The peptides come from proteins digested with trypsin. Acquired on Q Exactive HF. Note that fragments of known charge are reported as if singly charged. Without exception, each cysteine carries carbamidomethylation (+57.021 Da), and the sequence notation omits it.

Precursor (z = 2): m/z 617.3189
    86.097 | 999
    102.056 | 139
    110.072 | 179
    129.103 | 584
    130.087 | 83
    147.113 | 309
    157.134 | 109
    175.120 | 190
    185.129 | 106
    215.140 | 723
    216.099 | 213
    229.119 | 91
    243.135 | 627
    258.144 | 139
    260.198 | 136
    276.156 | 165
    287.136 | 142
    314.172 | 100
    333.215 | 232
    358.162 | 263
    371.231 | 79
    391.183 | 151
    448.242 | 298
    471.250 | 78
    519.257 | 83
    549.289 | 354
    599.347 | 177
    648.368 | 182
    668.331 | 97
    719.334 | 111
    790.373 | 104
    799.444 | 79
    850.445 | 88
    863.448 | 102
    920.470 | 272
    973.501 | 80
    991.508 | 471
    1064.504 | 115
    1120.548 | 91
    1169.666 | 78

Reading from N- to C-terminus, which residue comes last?
It is lysine (K).

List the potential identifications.
1) LEAGSQVTN(+0.98)SVK [near certain, 99%]

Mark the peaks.
mz,ion
86.097,immonium L/I
102.056,immonium E
129.103,y1-H2O
130.087,y1-NH3
147.113,y1
215.140,a2
216.099,int. SQ
243.135,b2
314.172,b3
333.215,y3
448.242,y4
549.289,y5
668.331,b7-NH3
863.448,y8
920.470,y9
973.501,y10-H2O
991.508,y10
1120.548,y11

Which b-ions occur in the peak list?
b2 and b3.